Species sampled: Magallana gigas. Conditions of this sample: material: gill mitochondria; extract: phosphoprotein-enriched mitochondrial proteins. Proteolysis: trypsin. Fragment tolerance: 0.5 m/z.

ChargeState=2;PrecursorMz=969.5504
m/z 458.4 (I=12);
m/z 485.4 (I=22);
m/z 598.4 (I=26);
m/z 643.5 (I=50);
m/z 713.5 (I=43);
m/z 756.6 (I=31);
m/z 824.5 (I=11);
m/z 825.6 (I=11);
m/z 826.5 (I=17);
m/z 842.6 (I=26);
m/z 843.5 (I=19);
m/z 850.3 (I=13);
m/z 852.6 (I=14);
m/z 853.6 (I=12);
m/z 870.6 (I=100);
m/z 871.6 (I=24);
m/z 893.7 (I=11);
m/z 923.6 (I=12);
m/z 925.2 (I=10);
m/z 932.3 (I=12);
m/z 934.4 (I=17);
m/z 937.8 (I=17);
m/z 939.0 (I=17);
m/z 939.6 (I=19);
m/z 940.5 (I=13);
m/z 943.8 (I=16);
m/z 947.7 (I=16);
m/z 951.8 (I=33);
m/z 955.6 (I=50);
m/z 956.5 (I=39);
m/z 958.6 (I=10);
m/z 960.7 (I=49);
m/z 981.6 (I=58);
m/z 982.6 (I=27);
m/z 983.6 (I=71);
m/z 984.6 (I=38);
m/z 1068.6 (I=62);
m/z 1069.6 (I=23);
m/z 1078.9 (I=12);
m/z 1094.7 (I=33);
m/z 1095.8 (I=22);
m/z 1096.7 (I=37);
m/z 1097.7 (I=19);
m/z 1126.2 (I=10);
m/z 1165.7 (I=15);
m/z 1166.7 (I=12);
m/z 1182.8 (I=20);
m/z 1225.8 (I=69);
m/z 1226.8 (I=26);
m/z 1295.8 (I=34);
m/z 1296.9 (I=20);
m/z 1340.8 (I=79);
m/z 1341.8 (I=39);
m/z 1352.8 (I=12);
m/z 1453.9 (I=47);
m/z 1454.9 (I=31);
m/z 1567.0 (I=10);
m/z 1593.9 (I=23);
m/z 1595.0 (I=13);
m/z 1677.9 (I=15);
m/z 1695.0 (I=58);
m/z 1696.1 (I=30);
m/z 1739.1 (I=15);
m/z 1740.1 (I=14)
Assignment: AKGDILDEIINLGQLTPK
ID confidence: almost certain
Formula: C86H148N22O28; Theoretical neutral mass: 1937.0833 Da; Precursor mass error: +1.5 ppm; Share of listed intensity explained: 75%; Bonds covered: 15 of 17; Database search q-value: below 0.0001; Order not shown by the fragments: G3-D4, P17-K18
Annotated peaks: 870.6 is y8, 1340.8 is y12, 983.6 is y9, 1225.8 is y11, 1068.6 is b10, 1695.0 is b16, 643.5 is y6, 955.6 is b9, 960.7 is parent-H2O++, 1453.9 is y13, 713.5 is b7, 1341.8 is y12 isotope, 984.6 is y9 isotope, 1096.7 is y10, 1295.8 is b12, 756.6 is y7, 1454.9 is y13 isotope, 1696.1 is b16 isotope, 842.6 is b8, 1226.8 is y11 isotope, 598.4 is b6, 871.6 is y8 isotope, 1069.6 is b10 isotope, 1593.9 is b15, 485.4 is b5, 1182.8 is b11, 1296.9 is b12 isotope, 1097.7 is y10 isotope, 934.4 is y17++, 1739.1 is y16, 1165.7 is b11-NH3, 1677.9 is b16-NH3, 1740.1 is y16 isotope, 852.6 is y8-H2O, 1595.0 is b15 isotope, 1166.7 is b11-NH3 isotope, 1352.8 is b13, 458.4 is y4, 825.6 is b8-NH3, 824.5 is b8-H2O, 1567.0 is y14